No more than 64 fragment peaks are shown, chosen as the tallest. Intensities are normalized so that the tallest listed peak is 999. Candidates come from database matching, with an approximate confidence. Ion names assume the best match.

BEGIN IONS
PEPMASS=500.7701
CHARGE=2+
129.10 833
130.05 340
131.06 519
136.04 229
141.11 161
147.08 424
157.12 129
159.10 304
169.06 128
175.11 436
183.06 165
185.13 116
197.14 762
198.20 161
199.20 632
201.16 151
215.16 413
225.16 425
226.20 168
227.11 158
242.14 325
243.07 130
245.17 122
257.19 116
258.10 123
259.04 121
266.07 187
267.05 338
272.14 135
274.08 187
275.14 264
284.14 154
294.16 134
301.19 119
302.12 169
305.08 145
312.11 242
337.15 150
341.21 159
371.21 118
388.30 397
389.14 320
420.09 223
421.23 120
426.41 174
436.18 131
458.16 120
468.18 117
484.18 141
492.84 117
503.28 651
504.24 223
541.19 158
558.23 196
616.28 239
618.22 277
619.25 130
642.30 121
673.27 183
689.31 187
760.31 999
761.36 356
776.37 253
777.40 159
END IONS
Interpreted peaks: 147.08 y1 +K | 275.14 y2 +K | 388.30 y3 +L | 503.28 y4 +D | 618.22 y5 +D | 689.31 y6 +A | 776.37 y7 +S | 225.16 b2 +[Ammonia-loss]-QL | 312.11 b3 +S | 129.10 y1-18 | 257.19 y2-18 | 258.10 y2-17 | 371.21 y3-17 | 294.16 b3-18 | 197.14 a2 | 284.14 a3 | 504.24 y4 13C | 619.25 y5 13C | 777.40 y7 13C
Top candidate: [Ammonia-loss]-QLSADDLKK
Probability correct: 99%
Lower-ranked matches: nothing close
Elemental formula: C43H73N11O16
Theoretical neutral mass: 999.5237 Da
Mass error: +2.0 ppm
Matched intensity: 37%
Backbone bonds with an ion: 7 of 8
Protein match: 2',3'-cyclic-nucleotide 3'-phosphodiesterase (Cnp, P16330)
Location: 167-175
Protein's organism: Mus musculus
Precursor neutral mass: 999.526 Da
Order not fixed by the main ion series: Q1-L2

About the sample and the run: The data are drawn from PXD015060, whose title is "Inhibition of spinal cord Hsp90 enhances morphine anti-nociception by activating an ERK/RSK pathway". Material from Mus musculus was analysed. Experimental condition: material: spinal cord lysate; extract: SDS-PAGE gel slice, in-gel trypsin digest. The instrument in this experiment was Orbitrap Fusion Lumos. Fragment m/z values are accurate only to about 0.5.